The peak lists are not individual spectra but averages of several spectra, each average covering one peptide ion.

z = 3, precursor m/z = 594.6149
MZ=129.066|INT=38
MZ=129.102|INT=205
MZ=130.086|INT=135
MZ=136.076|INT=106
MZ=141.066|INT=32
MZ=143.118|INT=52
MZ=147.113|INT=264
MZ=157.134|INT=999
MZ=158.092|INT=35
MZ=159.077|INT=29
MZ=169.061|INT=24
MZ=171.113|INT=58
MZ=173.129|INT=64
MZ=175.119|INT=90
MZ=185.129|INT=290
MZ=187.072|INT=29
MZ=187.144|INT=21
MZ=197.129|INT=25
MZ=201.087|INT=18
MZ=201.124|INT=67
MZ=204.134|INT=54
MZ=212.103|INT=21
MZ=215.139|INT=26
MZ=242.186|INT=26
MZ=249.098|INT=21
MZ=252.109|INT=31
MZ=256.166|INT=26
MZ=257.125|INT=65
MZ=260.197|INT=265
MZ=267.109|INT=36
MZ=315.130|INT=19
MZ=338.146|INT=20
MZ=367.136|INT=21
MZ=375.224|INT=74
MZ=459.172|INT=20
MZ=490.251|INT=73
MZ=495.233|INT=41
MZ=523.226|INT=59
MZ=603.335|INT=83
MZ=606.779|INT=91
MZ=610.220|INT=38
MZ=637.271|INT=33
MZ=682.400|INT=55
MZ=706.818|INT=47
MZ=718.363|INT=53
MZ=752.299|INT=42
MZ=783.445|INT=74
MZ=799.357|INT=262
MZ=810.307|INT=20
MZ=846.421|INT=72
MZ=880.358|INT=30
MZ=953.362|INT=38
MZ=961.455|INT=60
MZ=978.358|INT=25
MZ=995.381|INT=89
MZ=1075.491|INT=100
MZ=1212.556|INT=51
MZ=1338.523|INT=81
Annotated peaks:
147.113: y1
260.197: y2
375.224: y3
490.251: y4
603.335: y5
718.363: y6
846.421: y8
961.455: y9
1075.491: y10
1212.556: y11
606.779: y11 2+
706.818: y13 2+
799.357: y15 2+
185.129: b2
256.166: b3
129.102: y1-H2O
130.086: y1-NH3
242.186: y2-H2O
157.134: a2
129.066: int GA
159.077: int AD-CO
187.072: int AD
201.087: int AE
249.098: int EH-H2O
252.109: int HN
257.125: int ANA
267.109: int EH
315.130: int NAE
338.146: int AEH
367.136: int HND
459.172: int DIDD
Leading candidate: AIANAEHNDGADIDDLK, firm
PTMs: none; Molecular formula: C73H116N22O30; Intensity explained: 73%; Cleavages seen: 13 of 16; Protein match: Large ribosomal subunit protein uL22 (rplV, P61175); Position in protein: 54-70; Species: Escherichia coli; Order not shown by the fragments: A1-I2, A5-E6, G10-A11

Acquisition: Material from Escherichia coli was analysed. Note that fragmentation was by HCD.